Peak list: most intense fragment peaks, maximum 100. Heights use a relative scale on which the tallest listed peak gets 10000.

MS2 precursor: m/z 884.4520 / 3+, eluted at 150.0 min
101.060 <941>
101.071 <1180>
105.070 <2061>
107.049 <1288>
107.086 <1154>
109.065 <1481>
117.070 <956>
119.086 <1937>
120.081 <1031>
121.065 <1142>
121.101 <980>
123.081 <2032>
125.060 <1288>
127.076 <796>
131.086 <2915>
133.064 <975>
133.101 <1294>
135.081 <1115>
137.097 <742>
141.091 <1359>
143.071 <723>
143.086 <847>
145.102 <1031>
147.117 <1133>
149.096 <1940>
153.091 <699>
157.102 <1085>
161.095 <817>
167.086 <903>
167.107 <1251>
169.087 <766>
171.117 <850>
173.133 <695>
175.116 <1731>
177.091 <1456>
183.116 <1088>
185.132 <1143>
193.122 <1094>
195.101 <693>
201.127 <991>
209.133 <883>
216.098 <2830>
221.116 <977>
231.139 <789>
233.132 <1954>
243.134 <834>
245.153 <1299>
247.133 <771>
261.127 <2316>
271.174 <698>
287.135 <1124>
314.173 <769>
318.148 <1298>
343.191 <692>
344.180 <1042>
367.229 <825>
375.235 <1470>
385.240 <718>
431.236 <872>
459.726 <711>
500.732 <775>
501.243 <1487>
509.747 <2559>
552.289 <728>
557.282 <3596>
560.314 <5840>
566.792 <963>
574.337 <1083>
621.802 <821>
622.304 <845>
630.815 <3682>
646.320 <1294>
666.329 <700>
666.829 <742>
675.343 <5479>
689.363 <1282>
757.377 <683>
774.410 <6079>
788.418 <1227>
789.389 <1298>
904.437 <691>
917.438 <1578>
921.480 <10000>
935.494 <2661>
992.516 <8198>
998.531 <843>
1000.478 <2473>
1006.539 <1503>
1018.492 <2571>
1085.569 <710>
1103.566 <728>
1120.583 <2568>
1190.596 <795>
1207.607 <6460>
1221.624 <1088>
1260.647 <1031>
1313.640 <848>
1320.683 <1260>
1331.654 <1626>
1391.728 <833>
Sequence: M(+15.99)LGLSQE(+14.02)QTIEALSQAFVDGQSLR
Conf.: fairly confident
Modifications: oxidation on M1 and methylation on E7
Theoretical neutral mass: 2650.3272 Da
Share of listed intensity explained: 48%
Cleavages seen: 17 of 23
Precursor neutral mass: 2650.334 Da
Explained peaks: 375.235 [y3] | 560.314 [y5] | 675.343 [y6] | 774.410 [y7] | 921.480 [y8] | 992.516 [y9] | 1120.583 [y10] | 1207.607 [y11] | 1320.683 [y12] | 1391.728 [y13] | 261.127 [b2] | 318.148 [b3] | 431.236 [b4] | 646.320 [b6] | 789.389 [b7] | 917.438 [b8] | 1018.492 [b9] | 1331.654 [b12] | 271.174 [y2-NH3] | 757.377 [y7-NH3] | 1000.478 [b9-H2O] | 1313.640 [b12-H2O] | 233.132 [a2] | 216.098 [internal SQ] | 243.134 [internal IE] | 287.135 [internal SQA] | 314.173 [internal IEA] | 344.180 [internal TIE] | 101.071 [Imm-Q] | 120.081 [Imm-F]

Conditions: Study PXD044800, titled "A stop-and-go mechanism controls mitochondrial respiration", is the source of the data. The sample was sourced from Saccharomyces cerevisiae. Mitochondria solubilised in digitonin for blue-native PAGE slices, or in Laemmli buffer for SDS-PAGE sections; in-gel tryptic digestion; nano-LC C18 reversed phase; Orbitrap Exploris 480, positive mode, data-dependent HCD MS/MS, label-free. Conditions of this sample: material: mitochondria. Proteins were digested with trypsin. The spectra were recorded on Orbitrap Exploris 480.